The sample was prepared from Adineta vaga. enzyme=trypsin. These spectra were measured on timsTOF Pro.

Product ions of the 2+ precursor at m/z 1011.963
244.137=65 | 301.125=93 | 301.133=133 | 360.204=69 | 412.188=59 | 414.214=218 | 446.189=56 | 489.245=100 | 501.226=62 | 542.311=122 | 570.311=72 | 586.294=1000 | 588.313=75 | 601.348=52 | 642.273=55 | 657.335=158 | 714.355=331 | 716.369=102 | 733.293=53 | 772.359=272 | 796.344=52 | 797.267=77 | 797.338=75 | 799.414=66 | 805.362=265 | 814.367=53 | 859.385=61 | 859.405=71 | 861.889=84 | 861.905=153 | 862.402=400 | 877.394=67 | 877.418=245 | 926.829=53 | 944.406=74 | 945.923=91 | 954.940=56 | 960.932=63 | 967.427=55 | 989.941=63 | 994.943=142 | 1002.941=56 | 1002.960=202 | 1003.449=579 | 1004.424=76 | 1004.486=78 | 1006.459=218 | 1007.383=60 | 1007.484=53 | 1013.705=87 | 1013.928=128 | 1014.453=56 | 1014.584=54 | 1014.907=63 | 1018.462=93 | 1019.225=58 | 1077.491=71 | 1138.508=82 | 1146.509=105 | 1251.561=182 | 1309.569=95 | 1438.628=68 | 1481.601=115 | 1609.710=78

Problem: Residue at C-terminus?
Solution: That is arginine (R).

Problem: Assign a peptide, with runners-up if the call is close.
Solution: {"NWIKDDSSAEYQPEANR": "near certain"}

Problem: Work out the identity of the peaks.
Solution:
* 586.29 = y5
* 1003.45 = prec-NH3++
* 714.36 = y6
* 772.36 = b6
* 805.36 = y14++
* 877.42 = y7
* 414.21 = b3
* 1006.46 = y8
* 1002.96 = prec-H2O++
* 1251.56 = y11
* 657.34 = b5
* 861.91 = y15++
* 301.13 = b2
* 542.31 = b4
* 1481.60 = y13
* 1146.51 = b10
* 489.25 = y4
* 1309.57 = b11
* 945.92 = y16-H2O++
* 1609.71 = y14
* 1077.49 = y9
* 859.41 = y7-H2O
* 360.20 = y3
* 859.39 = b7
* 446.19 = internal-KDDS
* 954.94 = y16++
* 796.34 = y14-H2O++

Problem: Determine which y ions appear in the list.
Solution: y3, y4, y5, y6, y7, y8, y9, y11, y13, y14, y15 and y16.

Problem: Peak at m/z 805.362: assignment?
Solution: What appears at m/z 805.362 is y14++, namely the last 14 residues (KDDSSAEYQPEANR), charge 2+.